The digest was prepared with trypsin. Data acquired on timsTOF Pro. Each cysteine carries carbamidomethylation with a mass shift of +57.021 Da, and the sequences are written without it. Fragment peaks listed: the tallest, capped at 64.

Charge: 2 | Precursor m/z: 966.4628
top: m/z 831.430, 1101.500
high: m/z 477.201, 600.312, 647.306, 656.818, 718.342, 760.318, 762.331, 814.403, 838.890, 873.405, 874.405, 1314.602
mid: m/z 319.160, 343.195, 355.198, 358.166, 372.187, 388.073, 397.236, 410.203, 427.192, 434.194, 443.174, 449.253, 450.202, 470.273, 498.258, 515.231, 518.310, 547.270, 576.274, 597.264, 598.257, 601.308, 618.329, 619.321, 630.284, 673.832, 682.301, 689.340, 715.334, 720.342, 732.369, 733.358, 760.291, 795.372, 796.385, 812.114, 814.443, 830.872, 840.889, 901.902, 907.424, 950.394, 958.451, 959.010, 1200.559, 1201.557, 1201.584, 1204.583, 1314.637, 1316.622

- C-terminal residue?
  That is lysine (K).

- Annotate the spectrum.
  y3 (319.160); b4 (343.195); y4 (450.202); y5 (597.264); b6-H2O (600.312); b6 (618.329); b7-NH3 (715.334); b7 (732.369); y6 (760.318); y13++ (795.372); b8-NH3 (814.403); b8 (831.430); y14++ (838.890); y7 (873.405); y15++ (874.405); y9 (1101.500); y10 (1200.559); y10 iso1 (1201.557); y11 (1314.637)

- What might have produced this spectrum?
  IAASQFNVPMLYFMGDK
Est. probability: 99%